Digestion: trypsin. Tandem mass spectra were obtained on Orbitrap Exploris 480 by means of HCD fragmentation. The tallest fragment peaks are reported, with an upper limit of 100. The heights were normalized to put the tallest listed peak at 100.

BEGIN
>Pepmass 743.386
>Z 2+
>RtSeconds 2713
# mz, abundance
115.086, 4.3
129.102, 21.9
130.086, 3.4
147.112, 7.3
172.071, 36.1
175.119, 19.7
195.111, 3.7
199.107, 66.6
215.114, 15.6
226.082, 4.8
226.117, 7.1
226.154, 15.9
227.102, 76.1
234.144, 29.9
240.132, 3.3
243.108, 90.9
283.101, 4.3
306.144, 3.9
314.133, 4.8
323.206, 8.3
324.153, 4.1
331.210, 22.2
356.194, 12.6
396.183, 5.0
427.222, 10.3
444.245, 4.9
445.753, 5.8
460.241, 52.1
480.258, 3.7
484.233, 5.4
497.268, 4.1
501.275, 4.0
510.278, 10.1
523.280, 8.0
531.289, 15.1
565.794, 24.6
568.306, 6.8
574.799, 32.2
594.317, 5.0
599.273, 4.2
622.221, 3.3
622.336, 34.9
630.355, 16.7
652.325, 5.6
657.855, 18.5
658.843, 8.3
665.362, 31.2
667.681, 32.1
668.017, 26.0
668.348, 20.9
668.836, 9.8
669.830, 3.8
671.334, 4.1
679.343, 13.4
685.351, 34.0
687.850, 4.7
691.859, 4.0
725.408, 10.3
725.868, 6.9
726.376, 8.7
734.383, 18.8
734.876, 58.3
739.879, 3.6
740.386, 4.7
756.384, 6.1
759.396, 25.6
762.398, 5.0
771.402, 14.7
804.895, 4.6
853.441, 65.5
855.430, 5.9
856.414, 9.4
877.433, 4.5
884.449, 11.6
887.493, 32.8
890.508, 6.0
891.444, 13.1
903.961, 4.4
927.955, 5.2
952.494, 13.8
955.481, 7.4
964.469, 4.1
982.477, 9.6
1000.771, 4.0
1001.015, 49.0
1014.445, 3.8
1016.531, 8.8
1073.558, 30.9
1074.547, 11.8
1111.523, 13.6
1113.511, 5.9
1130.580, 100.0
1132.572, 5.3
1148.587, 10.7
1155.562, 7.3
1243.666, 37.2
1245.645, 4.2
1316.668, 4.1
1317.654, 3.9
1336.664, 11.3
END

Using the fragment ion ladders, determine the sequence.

The precursor's neutral mass is 1484.757 Da, given m/z 743.386 and charge 2+.

y ions: C-terminus first, starting mass water plus a proton (19.018):
y1 175.119: +156.101 = R
y(n) 331.210: +156.091 = perhaps R, or G + V (order unknown)
y(n) 531.289: +200.079 = perhaps A + E (order unknown)
y(n) 630.355: +99.066 = V
y(n) 759.396: +129.041 = E
y(n) 887.493: +128.097 = K
y(n) 1016.531: +129.038 = E
y(n) 1073.558: +57.027 = G
y(n) 1130.580: +57.022 = G
y(n) 1243.666: +113.086 = L/I
Difference between MH+ and the last y ion: 242.10 = perhaps N + Q (order unknown)

The b ladder begins at 1.007 (a proton) and is read from the N-terminus:
b2 172.071: +171.064 = perhaps G + N (order unknown)
b3 243.108: +71.037 = A
b4 356.194: +113.086 = L/I
b(n) 599.273: +243.079 = perhaps D + Q, or E + N (order unknown)
b(n) 856.414: +257.141 = perhaps E + K, or R + T (order unknown)
b(n) 955.481: +99.067 = V
b(n) 1155.562: +200.081 = perhaps A + E (order unknown)
Beyond the last b ion, up to the whole peptide (MH+, less water): 312.19 = a gap consistent with R + R

These singly charged ions give only part of the sequence: <gap 171.064>ALGGEKEV<gap 200.081><gap 156.091>R. L is written for L/I.

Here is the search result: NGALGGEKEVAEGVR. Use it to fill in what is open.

171.064 = NG (calculated 171.064)
200.081 = AE (calculated 200.080)
156.091 = GV (calculated 156.090)
Peptide mass: 1484.758 Da (calculated).

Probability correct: 99%
Fragment matches:
- 172.071: b2
- 175.119: y1
- 215.114: a3
- 226.082: b3-17
- 243.108: b3
- 331.210: y3
- 356.194: b4
- 396.183: b5-17
- 444.245: y8^2
- 531.289: y5
- 565.794: y11^2
- 599.273: b7
- 622.336: y12^2
- 630.355: y6
- 657.855: y13^2
- 734.383: p-18^2
- 734.876: p-17^2
- 759.396: y7
- 856.414: b9
- 887.493: y8
- 955.481: b10
- 1016.531: y9
- 1073.558: y10
- 1130.580: y11
- 1155.562: b12
- 1243.666: y12